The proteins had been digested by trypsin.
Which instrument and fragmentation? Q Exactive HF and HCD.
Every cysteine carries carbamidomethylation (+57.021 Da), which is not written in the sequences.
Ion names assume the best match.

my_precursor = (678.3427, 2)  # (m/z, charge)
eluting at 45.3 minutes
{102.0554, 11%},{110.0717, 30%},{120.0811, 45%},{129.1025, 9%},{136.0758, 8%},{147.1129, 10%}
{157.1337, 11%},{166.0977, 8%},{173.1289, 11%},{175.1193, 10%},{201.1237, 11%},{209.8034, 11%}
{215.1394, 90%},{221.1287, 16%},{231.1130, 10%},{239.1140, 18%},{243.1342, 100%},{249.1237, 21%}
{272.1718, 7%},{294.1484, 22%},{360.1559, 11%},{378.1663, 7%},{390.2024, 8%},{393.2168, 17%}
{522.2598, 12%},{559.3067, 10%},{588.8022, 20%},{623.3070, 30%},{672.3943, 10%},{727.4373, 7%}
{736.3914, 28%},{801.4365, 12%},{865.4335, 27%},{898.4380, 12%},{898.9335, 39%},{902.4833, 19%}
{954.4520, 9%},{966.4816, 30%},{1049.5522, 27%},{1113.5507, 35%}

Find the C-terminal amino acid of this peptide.
Lysine, i.e. K.

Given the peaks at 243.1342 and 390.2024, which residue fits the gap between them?
They sit 147.0682 apart, and that matches phenylalanine (F) (residue mass 147.0684).

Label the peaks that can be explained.
102.0554 is immonium E, 120.0811 is immonium F, 129.1025 is y1-18, 147.1129 is y1, 215.1394 is a2, 221.1287 is FT-28 internal, 231.1130 is FT-18 internal, 243.1342 is b2, 249.1237 is FT internal, 294.1484 is y2, 360.1559 is EFT-18 internal, 378.1663 is EFT internal, 390.2024 is b3, 393.2168 is y3, 522.2598 is y4, 559.3067 is y5-64, 623.3070 is y5, 672.3943 is y6-64, 736.3914 is y6, 801.4365 is y7-64, 865.4335 is y7, 902.4833 is y8-64, 966.4816 is y8, 1049.5522 is y9-64, 1113.5507 is y9

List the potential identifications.
LEFTELTEVM[+15.9949]K (99%)

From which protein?
Aspartate--tRNA(Asp/Asn) ligase (aspS, Q0KEG8), residues 295 to 305.